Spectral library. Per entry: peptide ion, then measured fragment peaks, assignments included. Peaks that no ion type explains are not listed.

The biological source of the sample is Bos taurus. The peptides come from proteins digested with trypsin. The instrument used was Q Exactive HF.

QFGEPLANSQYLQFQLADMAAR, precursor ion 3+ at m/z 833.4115
[1022.508, 100.0] y9
[747.381, 87.5] y7
[634.297, 83.6] y6
[875.440, 61.7] y8
[1150.569, 56.3] y10
[448.234, 51.9] y4
[563.260, 44.2] y5
[276.134, 34.5] b2
[1072.505, 31.3] b10
[175.119, 28.2] y1
[1263.652, 27.5] y11
[187.071, 27.4] int(GE)
[317.193, 26.0] y3
[858.415, 24.4] y8-17
[462.198, 22.6] b4
[1426.720, 21.8] y12
[1133.545, 21.6] y10-17
[242.150, 20.3] int(LQ)
[672.334, 19.1] b6
[857.419, 18.7] b8
[444.187, 18.4] b4-18
[246.157, 18.3] y2
[743.373, 18.3] b7
[1055.490, 17.7] b10-18 13C
[1235.572, 17.0] b11
[1218.546, 15.6] b11-17
[248.139, 15.0] a2
[1054.495, 14.8] b10-18
[259.109, 14.6] b2-17
[445.173, 13.0] b4-17
[611.313, 11.6] int(PLANSQ)
Certainty: high

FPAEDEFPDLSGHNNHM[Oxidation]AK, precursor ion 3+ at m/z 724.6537
[675.632, 100.0] y18(3+)
[668.806, 85.8] y12(2+)
[217.134, 71.6] a2
[964.415, 60.9] y17(2+)
[636.808, 57.9] y12-64(2+)
[245.128, 48.5] b2
[864.371, 43.3] y15(2+)
[1336.602, 39.4] y12
[928.897, 38.6] y16(2+)
[932.418, 36.1] y17-64(2+)
[298.141, 35.0] int(PAE)
[1011.432, 34.5] y9
[316.166, 32.4] b3
[689.276, 31.8] b6
[730.329, 27.8] y6
[506.222, 27.1] y9(2+)
[562.763, 27.0] y10(2+)
[365.185, 26.8] y3
[896.893, 26.1] y16-64(2+)
[703.318, 24.7] precursor-64(3+)
[742.339, 22.9] y13(2+)
[924.402, 22.4] y8
[919.883, 19.1] y16-18(2+)
[836.350, 18.1] b7
[660.288, 18.0] y12-17(2+)
[560.241, 17.9] b5
[413.164, 15.6] int(PAED)
[316.115, 15.5] int(AED)
[502.242, 13.3] y4
[530.766, 13.1] y10-64(2+)
Certainty: high